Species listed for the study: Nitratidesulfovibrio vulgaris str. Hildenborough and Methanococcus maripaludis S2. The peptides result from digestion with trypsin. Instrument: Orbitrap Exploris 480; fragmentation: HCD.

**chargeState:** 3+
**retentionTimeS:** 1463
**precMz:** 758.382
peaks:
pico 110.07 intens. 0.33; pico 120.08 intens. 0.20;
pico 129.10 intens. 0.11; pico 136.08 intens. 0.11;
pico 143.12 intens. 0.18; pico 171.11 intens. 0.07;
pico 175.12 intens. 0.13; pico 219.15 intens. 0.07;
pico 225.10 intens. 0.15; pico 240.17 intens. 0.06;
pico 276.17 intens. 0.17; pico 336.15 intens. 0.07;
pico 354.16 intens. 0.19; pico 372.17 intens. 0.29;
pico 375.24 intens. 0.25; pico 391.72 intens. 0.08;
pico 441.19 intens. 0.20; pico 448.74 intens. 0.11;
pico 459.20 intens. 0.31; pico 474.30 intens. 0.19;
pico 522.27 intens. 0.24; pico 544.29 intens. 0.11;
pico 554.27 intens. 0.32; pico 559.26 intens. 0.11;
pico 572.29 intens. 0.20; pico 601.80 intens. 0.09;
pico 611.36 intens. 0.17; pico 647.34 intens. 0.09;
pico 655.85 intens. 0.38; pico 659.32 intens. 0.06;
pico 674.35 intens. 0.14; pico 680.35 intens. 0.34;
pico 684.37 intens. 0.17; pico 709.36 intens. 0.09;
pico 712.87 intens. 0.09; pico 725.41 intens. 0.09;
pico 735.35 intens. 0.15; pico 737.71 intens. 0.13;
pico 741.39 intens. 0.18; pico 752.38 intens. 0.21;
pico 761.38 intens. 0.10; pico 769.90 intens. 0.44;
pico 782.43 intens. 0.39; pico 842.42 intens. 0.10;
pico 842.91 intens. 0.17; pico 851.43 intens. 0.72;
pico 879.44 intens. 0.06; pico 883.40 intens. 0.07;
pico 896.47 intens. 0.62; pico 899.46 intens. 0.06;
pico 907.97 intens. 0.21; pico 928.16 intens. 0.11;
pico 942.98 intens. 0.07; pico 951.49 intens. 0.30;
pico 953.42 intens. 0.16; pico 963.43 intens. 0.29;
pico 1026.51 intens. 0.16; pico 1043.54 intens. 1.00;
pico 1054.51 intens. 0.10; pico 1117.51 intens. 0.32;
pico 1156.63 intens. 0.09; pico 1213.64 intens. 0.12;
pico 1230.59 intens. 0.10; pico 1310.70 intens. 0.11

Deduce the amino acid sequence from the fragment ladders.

The precursor at m/z 758.382 with charge 3+ has a neutral mass of 2272.124 Da.

Stepping through the y ions from the C-terminus, beginning from water plus a proton (19.018):
y1 175.12: +156.10 = R
y2 276.17: +101.05 = T
y3 375.24: +99.07 = V
y4 474.30: +99.06 = V
y5 611.36: +137.06 = H
y6 725.41: +114.05 = N
y7 782.43: +57.02 = G
y8 896.47: +114.04 = N
y9 1043.54: +147.07 = F
y10 1156.63: +113.09 = L/I
y11 1213.64: +57.01 = G
y12 1310.70: +97.06 = P
From the final y ion to the full peptide (MH+): 962.43 = unidentified residues

The b ions, taken from the N-terminus, build up from a proton (1.007):
b(n) 372.17: +371.16 = unidentified residues
b(n) 459.20: +87.03 = S
b(n) 572.29: +113.09 = L/I
b(n) 735.35: +163.06 = Y
b(n) 963.43: +228.08 = maybe M + P, or N + N; order not shown
b(n) 1117.51: +154.08 = maybe G + P; order not shown
b(n) 1230.59: +113.08 = L/I

From these steps alone: [371.16]SLY[228.08]PGLFNGNHVVTR. Mass does not tell L from I, so L stands for either.

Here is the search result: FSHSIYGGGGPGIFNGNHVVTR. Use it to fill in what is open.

FSH weighs 371.159, for the gap of 371.16.
GGGG weighs 228.086, for the gap of 228.08.
Whole peptide: calculated 2272.114 Da, measured 2272.124.

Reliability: 0.99
Peak annotations:
m/z 110.07: H immonium
m/z 120.08: F immonium
m/z 136.08: Y immonium
m/z 143.12: int(GI-CO)
m/z 171.11: int(GI)
m/z 175.12: y1
m/z 225.10: int(SH)
m/z 276.17: y2
m/z 354.16: b3-H2O
m/z 372.17: b3
m/z 375.24: y3
m/z 391.72: y7^2
m/z 441.19: b4-H2O
m/z 448.74: y8^2
m/z 459.20: b4
m/z 474.30: y4
m/z 522.27: y9^2
m/z 544.29: a5
m/z 554.27: b5-H2O
m/z 559.26: b12^2
m/z 572.29: b5
m/z 611.36: y5
m/z 647.34: y12-NH3^2
m/z 655.85: y12^2
m/z 680.35: y20^3
m/z 684.37: y13^2
m/z 709.36: y21^3
m/z 712.87: y14^2
m/z 725.41: y6
m/z 735.35: b6
m/z 741.39: y15^2
m/z 752.38: prec-H2O^3
m/z 761.38: y16-NH3^2
m/z 769.90: y16^2
m/z 782.43: y7
m/z 842.42: y17-H2O^2
m/z 842.91: y17-NH3^2
m/z 851.43: y17^2
m/z 879.44: y8-NH3
m/z 896.47: y8
m/z 899.46: y18-NH3^2
m/z 907.97: y18^2
m/z 942.98: y19-NH3^2
m/z 951.49: y19^2
m/z 963.43: b10
m/z 1026.51: y9-NH3
m/z 1043.54: y9
m/z 1117.51: b12
m/z 1156.63: y10
m/z 1213.64: y11
m/z 1230.59: b13
m/z 1310.70: y12